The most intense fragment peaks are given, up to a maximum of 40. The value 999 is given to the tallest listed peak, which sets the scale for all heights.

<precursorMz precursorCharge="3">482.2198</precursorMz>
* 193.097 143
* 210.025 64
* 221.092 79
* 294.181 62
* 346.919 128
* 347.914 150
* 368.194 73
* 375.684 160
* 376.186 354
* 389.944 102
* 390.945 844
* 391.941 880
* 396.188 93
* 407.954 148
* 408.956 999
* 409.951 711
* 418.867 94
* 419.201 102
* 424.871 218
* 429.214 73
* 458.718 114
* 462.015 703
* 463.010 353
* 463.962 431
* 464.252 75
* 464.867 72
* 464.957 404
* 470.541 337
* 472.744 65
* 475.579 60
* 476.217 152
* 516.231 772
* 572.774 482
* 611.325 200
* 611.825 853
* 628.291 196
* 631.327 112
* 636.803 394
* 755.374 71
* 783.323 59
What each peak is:
396.188  b4-H2O
424.871  y11^3
458.718  y8^2
476.217  parent-H2O^3
516.231  y9^2
572.774  y10^2
628.291  y11-NH3^2
636.803  y11^2
Shortlist:
  GDQIDNANHFADK (prob. 90%)
Calculated mass: 1443.6379 Da
Precursor error: -0.2 ppm
Matched intensity: 21%
Organism: Staphylococcus aureus
Observed mass: 1443.638 Da

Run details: The sample was sourced from Staphylococcus aureus. Conditions of this sample: strain: USA300 JE2; material: cells; medium: tryptic soy agar with 100 mM MgCl2; time: 24 h growth; extract: streptavidin enrichment of probe-labelled proteins. Protein cleavage by trypsin. Measured on LTQ Orbitrap (CID).